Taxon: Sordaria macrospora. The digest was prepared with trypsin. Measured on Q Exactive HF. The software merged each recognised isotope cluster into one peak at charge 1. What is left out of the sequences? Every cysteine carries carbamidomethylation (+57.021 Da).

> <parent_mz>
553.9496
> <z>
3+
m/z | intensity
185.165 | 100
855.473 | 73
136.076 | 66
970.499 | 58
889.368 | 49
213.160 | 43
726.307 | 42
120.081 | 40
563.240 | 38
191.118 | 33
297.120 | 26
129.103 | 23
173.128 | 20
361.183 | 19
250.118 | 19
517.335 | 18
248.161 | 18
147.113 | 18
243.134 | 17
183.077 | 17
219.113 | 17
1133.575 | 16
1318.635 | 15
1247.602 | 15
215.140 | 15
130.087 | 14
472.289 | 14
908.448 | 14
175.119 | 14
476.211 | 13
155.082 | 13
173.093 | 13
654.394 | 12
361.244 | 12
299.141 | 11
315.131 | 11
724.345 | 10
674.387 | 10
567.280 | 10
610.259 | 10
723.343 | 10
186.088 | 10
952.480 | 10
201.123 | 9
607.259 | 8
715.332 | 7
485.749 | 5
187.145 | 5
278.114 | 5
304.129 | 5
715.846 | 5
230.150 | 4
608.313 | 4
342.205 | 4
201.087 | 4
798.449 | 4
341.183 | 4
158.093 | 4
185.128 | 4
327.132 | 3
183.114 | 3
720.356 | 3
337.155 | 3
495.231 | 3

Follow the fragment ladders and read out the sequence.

Precursor (3+) at m/z 553.9496: neutral mass 1658.827 Da.

In the y series, reading runs from the C-terminus and begins at water plus a proton (19.018):
y1 147.113: +128.095 = K
y2 248.161: +101.048 = T
y3 361.244: +113.083 = L/I
y? 517.335: +156.091 = a gap (could be R, or G + V, in either order)
y? 654.394: +137.059 = H
y? 798.449: +144.055 = a gap (could be G + S, in either order)
y? 855.473: +57.024 = G
y? 970.499: +115.026 = D
y? 1133.575: +163.076 = Y
y? 1247.602: +114.027 = N
y? 1318.635: +71.033 = A
MH+ minus the last y ion: 341.20 = a gap, left open

The b ions, taken from the N-terminus, build up from a proton (1.007):
b2 213.160: +212.153 = a gap (could be L/I + V, in either order)
b3 342.205: +129.045 = E

These steps get as far as {212.153}EANYDG{144.055}H{156.091}LTK, leaving the gaps open. Any L could be I.

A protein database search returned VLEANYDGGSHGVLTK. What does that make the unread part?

VL weighs 212.152, for the gap of 212.153.
GS weighs 144.053, for the gap of 144.055.
GV weighs 156.090, for the gap of 156.091.
Its calculated mass is 1658.826 Da, and the precursor gives 1658.827.

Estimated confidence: 0.99
Ions assigned:
129.103: y1-18
130.087: y1-17
136.076: imm(Y)
147.113: y1
158.093: internal AN-28
173.093: internal EA-28
183.077: internal EA-18
185.165: a2
186.088: internal AN
187.145: internal LT-28
201.087: internal EA
213.160: b2
215.140: internal LT
230.150: y2-18
243.134: internal LE
248.161: y2
250.118: internal NY-28
278.114: internal NY
297.120: internal EAN-18
315.131: internal EAN
342.205: b3
361.244: y3
485.749: y10^2
517.335: y5
567.280: y11^2
654.394: y6
715.332: y14-18^2
724.345: y14^2
798.449: y8
855.473: y9
952.480: y10-18
970.499: y10
1133.575: y11
1247.602: y12
1318.635: y13